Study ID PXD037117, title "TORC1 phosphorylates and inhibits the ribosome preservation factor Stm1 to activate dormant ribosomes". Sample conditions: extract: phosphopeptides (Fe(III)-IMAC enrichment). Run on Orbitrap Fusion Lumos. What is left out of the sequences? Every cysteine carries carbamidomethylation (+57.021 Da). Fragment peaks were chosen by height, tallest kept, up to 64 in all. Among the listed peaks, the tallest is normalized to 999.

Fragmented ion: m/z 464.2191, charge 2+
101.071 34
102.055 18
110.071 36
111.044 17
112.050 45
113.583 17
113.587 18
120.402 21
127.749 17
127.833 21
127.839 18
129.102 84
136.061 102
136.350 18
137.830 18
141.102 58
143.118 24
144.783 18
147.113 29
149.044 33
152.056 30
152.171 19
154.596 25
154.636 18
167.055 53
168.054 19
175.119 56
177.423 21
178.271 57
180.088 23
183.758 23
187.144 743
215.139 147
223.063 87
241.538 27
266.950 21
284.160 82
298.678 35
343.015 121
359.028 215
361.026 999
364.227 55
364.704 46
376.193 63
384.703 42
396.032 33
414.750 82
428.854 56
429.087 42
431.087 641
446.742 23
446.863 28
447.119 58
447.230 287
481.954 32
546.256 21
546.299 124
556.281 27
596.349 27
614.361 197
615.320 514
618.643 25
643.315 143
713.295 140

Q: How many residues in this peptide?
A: The peptide has 8 residues.

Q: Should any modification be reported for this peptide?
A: Yes. On the peptide: phosphorylation on S3.

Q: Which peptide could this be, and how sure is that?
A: TLS(ph)VANSR
Confidence: very strong, 99%

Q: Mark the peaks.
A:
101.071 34 ?
102.055 18 ?
110.071 36 ?
111.044 17 ?
112.050 45 ?
113.583 17 ?
113.587 18 ?
120.402 21 ?
127.749 17 ?
127.833 21 ?
127.839 18 ?
129.102 84 ?
136.061 102 ?
136.350 18 ?
137.830 18 ?
141.102 58 ?
143.118 24 ?
144.783 18 ?
147.113 29 ?
149.044 33 ?
152.056 30 ?
152.171 19 ?
154.596 25 ?
154.636 18 ?
167.055 53 ?
168.054 19 ?
175.119 56 y1
177.423 21 ?
178.271 57 ?
180.088 23 ?
183.758 23 ?
187.144 743 a2
215.139 147 b2
223.063 87 ?
241.538 27 ?
266.950 21 ?
284.160 82 b3-H3PO4
298.678 35 ?
343.015 121 ?
359.028 215 ?
361.026 999 ?
364.227 55 ?
364.704 46 y7-H3PO4 2+
376.193 63 y3
384.703 42 ?
396.032 33 ?
414.750 82 ?
428.854 56 ?
429.087 42 ?
431.087 641 ?
446.742 23 ?
446.863 28 ?
447.119 58 ?
447.230 287 y4
481.954 32 ?
546.256 21 ?
546.299 124 y5
556.281 27 ?
596.349 27 ?
614.361 197 ?
615.320 514 y6-H3PO4
618.643 25 ?
643.315 143 ?
713.295 140 y6

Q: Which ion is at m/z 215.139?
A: m/z 215.139 corresponds to b2, i.e. the first 2 residues (TL), charge 1+.

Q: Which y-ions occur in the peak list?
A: y1, y3, y4, y5 and y6.